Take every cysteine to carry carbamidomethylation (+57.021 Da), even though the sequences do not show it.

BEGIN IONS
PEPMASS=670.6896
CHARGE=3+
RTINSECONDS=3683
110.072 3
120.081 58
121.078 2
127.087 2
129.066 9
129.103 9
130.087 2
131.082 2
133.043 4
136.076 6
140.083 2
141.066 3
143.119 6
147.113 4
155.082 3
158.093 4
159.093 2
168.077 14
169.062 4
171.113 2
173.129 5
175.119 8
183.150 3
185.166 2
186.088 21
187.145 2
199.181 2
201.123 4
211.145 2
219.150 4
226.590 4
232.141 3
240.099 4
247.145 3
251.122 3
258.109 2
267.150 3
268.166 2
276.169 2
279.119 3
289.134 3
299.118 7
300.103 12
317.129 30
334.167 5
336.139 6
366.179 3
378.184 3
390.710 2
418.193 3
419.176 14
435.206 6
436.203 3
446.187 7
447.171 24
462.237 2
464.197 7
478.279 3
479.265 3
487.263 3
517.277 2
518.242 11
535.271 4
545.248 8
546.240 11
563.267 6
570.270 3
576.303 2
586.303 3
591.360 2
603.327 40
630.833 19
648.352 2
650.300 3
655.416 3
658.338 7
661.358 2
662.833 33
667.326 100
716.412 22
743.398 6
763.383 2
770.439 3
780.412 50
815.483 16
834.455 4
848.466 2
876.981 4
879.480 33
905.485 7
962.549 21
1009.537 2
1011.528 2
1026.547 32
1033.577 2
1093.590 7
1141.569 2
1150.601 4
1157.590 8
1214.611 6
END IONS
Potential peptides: {"EQGPLFGFTKANELFVGR": "90%"}
Mods: none
Theoretical neutral mass: 2009.0371 Da
Share of listed intensity explained: 13%
Cleavages seen: 10 of 17
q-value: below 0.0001
Residues the ladder does not order: E1-Q2, P4-L5, F6-T9, N12-E13, F15-V16
Labelled peaks: 175.119 (y1); 232.141 (y2); 478.279 (y4); 591.360 (y5); 834.455 (y7); 905.485 (y8); 1033.577 (y9); 743.398 (y13^2+); 848.466 (y15^2+); 876.981 (y16^2+); 258.109 (b2); 158.093 (y1-17); 240.099 (b2-18); 120.081 (immonium F)

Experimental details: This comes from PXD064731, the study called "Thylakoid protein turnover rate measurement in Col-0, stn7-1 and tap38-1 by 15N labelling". Sample source (organism): Arabidopsis thaliana. The sample: strain: Col-0; genotype: wild type; treatment: 15N metabolic labelling. Proteins were digested with trypsin. For these measurements the instrument was Orbitrap Exploris 240 and fragmentation was done by HCD.